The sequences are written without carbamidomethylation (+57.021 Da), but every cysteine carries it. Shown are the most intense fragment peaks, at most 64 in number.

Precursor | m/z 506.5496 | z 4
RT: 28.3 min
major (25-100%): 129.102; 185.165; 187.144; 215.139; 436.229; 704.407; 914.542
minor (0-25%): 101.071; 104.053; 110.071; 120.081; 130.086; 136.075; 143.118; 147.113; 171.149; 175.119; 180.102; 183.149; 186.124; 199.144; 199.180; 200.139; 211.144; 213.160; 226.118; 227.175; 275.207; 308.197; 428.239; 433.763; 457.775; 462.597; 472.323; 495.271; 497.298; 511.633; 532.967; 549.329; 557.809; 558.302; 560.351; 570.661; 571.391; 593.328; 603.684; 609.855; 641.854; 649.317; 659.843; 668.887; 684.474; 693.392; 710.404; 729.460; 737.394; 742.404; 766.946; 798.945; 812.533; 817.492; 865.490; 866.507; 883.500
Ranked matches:
- TLVLLM[+15.9949]GKEGVHGGLINKK: 99%
PTMs: oxidation on M6
Chemical formula: C90H159N25O25S
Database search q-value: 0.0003
Protein match: Profilin-1 (PFN1, P07737)
Residues: 109-127
Protein's organism: Homo sapiens
Observed mass: 2022.169 Da
Assigned peaks:
- 147.113: y(1)
- 275.207: y(2)
- 729.460: y(7)
- 433.763: y(8)^2
- 668.887: y(13)^2
- 742.404: y(14)^2
- 495.271: y(14)^3
- 798.945: y(15)^2
- 532.967: y(15)^3
- 570.661: y(16)^3
- 603.684: y(17)^3
- 215.139: b(2)
- 129.102: y(1)-H2O
- 130.086: y(1)-NH3
- 710.404: y(14)-CH4SO^2
- 766.946: y(15)-CH4SO^2
- 187.144: a(2)
- 104.053: Imm-M
- 110.071: Imm-H

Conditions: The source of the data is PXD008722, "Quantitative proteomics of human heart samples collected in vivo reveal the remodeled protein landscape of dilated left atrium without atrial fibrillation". Species of origin: Homo sapiens. Conditions of this sample: material: right atrium biopsy; clinical group: mitral valve regurgitation; fraction: 6. Peptides were produced with trypsin as the protease. Fragment spectra were generated by HCD and measured on Q Exactive.